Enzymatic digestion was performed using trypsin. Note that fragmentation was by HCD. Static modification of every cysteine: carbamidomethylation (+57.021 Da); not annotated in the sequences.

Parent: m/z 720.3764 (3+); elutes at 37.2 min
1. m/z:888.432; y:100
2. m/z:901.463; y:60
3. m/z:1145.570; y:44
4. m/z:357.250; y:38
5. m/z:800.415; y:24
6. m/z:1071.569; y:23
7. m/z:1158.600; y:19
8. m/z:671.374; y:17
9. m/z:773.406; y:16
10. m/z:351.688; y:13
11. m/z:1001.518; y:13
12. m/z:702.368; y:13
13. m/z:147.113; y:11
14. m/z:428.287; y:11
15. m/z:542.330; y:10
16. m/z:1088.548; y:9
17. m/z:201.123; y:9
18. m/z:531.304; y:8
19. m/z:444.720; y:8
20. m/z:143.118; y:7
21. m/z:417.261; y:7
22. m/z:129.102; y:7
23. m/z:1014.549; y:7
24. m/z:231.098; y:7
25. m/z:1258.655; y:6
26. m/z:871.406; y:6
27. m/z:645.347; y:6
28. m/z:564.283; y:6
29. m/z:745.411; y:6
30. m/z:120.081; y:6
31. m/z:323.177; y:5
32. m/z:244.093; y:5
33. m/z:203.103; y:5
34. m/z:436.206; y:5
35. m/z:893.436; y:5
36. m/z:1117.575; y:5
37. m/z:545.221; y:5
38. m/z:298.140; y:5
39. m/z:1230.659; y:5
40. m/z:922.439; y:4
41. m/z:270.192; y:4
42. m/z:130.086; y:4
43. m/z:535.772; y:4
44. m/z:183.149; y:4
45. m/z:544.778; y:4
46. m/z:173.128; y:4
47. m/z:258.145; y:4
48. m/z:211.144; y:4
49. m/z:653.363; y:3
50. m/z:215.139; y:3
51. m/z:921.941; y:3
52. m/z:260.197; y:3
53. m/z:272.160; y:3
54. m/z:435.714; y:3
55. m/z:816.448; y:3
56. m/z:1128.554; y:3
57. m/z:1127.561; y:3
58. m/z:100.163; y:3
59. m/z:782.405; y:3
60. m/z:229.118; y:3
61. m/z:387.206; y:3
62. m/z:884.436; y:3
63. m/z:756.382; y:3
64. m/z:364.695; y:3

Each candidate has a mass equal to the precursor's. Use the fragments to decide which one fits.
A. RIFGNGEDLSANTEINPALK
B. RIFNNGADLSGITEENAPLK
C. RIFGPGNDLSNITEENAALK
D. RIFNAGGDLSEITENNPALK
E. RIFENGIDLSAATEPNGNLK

Selected: B, RIFNNGADLSGITEENAPLK.

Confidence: 0.99
Assigned peaks:
mz,ion
888.432,b8
901.463,y8
1145.570,b11
357.250,y3
800.415,y7
1071.569,y10
1158.600,y11
671.374,y6
773.406,b7
351.688,b6(2+)
1001.518,b9
702.368,b6
147.113,y1
428.287,y4
542.330,y5
1088.548,b10
201.123,internal-LS
531.304,b4
444.720,b8(2+)
417.261,b3
129.102,y1-18
1014.549,y9
231.098,internal-TE
1258.655,b12
871.406,b8-17
645.347,b5
564.283,b11-18(2+)
745.411,a7
120.081,imm F
323.177,b5(2+)
244.093,internal-EN
203.103,internal-TE-28
436.206,b8-17(2+)
1117.575,a11
1230.659,a12
270.192,b2
130.086,y1-17
535.772,b10-18(2+)
183.149,internal-PL-28
544.778,b10(2+)
173.128,internal-LS-28
258.145,internal-LSG
211.144,internal-PL
653.363,y6-18
215.139,internal-IT
260.197,y2
272.160,internal-GIT
435.714,b8-18(2+)
1128.554,b11-18+i
1127.561,b11-18
782.405,y7-18
229.118,internal-DL
387.206,b7(2+)
884.436,y8-17
756.382,b7-17